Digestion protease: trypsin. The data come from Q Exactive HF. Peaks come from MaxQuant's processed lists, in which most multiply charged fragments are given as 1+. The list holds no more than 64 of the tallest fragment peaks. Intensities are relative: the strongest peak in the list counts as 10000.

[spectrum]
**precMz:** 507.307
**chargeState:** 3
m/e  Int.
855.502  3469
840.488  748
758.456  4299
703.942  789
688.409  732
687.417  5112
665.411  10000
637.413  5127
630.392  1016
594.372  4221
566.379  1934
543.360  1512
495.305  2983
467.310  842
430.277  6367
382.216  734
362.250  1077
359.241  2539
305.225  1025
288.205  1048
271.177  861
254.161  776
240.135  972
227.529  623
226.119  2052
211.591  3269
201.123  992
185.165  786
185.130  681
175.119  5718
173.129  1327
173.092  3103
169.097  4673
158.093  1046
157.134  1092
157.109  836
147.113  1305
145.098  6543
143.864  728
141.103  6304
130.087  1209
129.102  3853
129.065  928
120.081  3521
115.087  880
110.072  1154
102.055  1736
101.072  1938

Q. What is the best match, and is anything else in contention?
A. RPQLVAPAGSLAALR
Confidence in the match: almost certain, 99%

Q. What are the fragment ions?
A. 101.072 (imm(Q)), 129.065 (int AG), 141.103 (int AP-CO), 157.109 (y1-H2O), 157.134 (int LA-CO), 158.093 (y1-NH3), 169.097 (int AP), 173.129 (int SL-CO), 175.119 (y1), 185.130 (int LA), 201.123 (int SL), 226.119 (int PQ), 240.135 (int APA), 254.161 (b2), 271.177 (y2-NH3), 288.205 (y2), 359.241 (y3), 382.216 (b3), 430.277 (y4), 467.310 (a4), 495.305 (b4), 543.360 (y5), 566.379 (a5), 594.372 (b5), 630.392 (y6), 637.413 (a6), 665.411 (b6), 687.417 (y7), 758.456 (y8), 855.502 (y9)